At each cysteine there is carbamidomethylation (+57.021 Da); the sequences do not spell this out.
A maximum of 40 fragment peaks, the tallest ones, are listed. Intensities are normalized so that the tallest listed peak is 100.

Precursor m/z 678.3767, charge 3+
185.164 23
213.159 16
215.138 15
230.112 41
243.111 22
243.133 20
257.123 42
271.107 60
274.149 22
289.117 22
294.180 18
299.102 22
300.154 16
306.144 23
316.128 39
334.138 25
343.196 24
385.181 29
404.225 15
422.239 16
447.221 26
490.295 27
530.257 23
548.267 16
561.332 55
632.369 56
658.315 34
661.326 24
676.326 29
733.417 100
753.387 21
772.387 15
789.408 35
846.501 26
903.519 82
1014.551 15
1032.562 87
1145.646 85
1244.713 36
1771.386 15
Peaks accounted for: 490.295 y5, 561.332 y6, 632.369 y7, 733.417 y8, 846.501 y9, 903.519 y10, 1032.562 y11, 1145.646 y12, 1244.713 y13, 334.138 b2, 447.221 b3, 548.267 b4, 676.326 b5, 789.408 b6, 1014.551 y11-18, 316.128 b2-18, 530.257 b4-18, 658.315 b5-18, 772.387 b6-17, 306.144 a2, 185.164 int. IV-28, 213.159 int. IV, 215.138 int. LT, 230.112 int. TQ, 243.133 int. IE, 257.123 int. AAGG, 300.154 int. IEG, 343.196 int. LTQ
Suggested sequence: (+42.01)-QYLTQIVIEGITAAGGTKK
ID confidence: fairly confident, 85%
Elemental formula: C91H153N23O29; Theoretical neutral mass: 2032.1205 Da; Mass error: -6.0 ppm; Bond coverage: 13 of 18; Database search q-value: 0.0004; Source protein: Large ribosomal subunit protein bL21 (rplU, A5FJP5); Organism: Flavobacterium johnsoniae; Observed mass: 2032.108 Da; Order taken from the database: Q1-Y2, G15-K19

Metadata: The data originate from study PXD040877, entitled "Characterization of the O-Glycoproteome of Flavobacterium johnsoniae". Sample origin: Flavobacterium johnsoniae UW101. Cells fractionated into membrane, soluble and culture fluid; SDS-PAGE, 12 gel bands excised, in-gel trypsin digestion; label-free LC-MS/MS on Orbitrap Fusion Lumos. Recorded for this sample: strain: UW101; material: soluble fraction; extract: SDS-PAGE gel bands, trypsin digest. Digest: trypsin. Instrument for these spectra: Orbitrap Fusion Lumos.